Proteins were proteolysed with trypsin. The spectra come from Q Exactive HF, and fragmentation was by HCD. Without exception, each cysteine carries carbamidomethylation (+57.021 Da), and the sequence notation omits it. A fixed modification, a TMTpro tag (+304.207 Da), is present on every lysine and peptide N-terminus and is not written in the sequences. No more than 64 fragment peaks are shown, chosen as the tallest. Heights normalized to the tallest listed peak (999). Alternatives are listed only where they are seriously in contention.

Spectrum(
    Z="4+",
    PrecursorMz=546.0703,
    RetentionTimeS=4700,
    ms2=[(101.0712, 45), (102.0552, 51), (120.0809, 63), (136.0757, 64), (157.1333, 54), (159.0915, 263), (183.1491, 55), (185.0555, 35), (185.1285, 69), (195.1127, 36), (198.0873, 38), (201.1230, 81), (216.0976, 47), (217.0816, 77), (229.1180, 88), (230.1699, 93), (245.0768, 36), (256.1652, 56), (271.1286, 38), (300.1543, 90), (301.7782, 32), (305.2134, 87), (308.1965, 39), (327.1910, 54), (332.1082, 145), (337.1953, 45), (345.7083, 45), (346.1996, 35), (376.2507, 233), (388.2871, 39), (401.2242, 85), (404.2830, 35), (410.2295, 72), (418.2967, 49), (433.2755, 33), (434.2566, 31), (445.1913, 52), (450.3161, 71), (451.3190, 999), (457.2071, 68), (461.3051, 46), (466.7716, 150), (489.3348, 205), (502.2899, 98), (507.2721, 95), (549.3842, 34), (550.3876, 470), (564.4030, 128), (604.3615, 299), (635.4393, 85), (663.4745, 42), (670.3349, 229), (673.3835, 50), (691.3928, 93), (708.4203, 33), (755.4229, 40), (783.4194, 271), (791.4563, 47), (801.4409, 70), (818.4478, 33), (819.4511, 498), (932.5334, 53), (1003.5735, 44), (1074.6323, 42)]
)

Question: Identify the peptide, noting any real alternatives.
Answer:
1. ALDSQIAALSEDIVK: near certain, 99%

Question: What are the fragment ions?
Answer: imm. Q = 101.0712 | imm. E = 102.0552 | internal-IA-CO = 157.1333 | internal-IA = 185.1285 | internal-SQ-H2O = 198.0873 | internal-LS = 201.1230 | internal-SQ = 216.0976 | internal-SE = 217.0816 | internal-LD = 229.1180 | internal-ED = 245.0768 | internal-IAA = 256.1652 | intact tag = 305.2134 | internal-SED = 332.1082 | b1 = 376.2507 | internal-LSED = 445.1913 | y1 = 451.3190 | b2 = 489.3348 | y2 = 550.3876 | b3 = 604.3615 | y3 = 663.4745 | b4-H2O = 673.3835 | b4 = 691.3928 | a5 = 791.4563 | b5-H2O = 801.4409 | b5 = 819.4511 | b6 = 932.5334 | b7 = 1003.5735

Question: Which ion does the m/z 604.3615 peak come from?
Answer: Identity of m/z 604.3615: b3 - the first 3 residues (ALD), charge 1+.

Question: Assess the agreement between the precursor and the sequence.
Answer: The m/z calculates to 546.0710, so the error is -1.3 ppm.

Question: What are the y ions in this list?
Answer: y1, y2 and y3.

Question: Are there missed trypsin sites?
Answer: There are none.